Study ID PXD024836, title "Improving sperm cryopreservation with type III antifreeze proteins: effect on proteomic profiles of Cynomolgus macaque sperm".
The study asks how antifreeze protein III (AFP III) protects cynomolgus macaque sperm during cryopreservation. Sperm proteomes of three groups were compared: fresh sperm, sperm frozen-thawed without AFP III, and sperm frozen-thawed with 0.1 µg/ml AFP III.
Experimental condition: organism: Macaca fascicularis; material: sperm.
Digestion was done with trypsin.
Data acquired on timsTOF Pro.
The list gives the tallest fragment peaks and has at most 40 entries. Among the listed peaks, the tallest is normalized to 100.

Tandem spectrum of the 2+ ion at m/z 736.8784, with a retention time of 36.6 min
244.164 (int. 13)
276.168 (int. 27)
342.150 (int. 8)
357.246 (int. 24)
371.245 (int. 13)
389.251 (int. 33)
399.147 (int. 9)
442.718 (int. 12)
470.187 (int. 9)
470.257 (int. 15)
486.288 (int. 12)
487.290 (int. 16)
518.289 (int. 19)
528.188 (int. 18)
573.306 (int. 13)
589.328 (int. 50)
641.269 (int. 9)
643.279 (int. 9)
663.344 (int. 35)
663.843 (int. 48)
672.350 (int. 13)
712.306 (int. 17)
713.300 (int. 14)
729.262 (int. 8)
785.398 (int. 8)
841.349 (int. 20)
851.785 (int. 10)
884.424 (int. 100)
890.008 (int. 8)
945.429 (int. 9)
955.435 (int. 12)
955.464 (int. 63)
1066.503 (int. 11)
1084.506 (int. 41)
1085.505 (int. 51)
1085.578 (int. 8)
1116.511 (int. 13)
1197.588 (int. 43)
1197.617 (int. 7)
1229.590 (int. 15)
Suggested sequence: FKLEAPDADELPK - 0.99
Chemical formula: C67H105N15O22
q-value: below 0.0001
Precursor neutral mass: 1471.742 Da
Ion assignments: 244.164 -> y2 | 357.246 -> y3 | 486.288 -> y4 | 672.350 -> y6 | 884.424 -> y8 | 442.718 -> y8(2+) | 955.464 -> y9 | 1084.506 -> y10 | 1197.588 -> y11 | 663.344 -> y12(2+) | 276.168 -> b2 | 389.251 -> b3 | 518.289 -> b4 | 589.328 -> b5 | 1116.511 -> b10 | 1229.590 -> b11 | 1066.503 -> y10-H2O | 399.147 -> int(PDAD) | 528.188 -> int(PDADE) | 641.269 -> int(PDADEL) | 663.843 -> y12(2+) 13C | 1085.505 -> y10 13C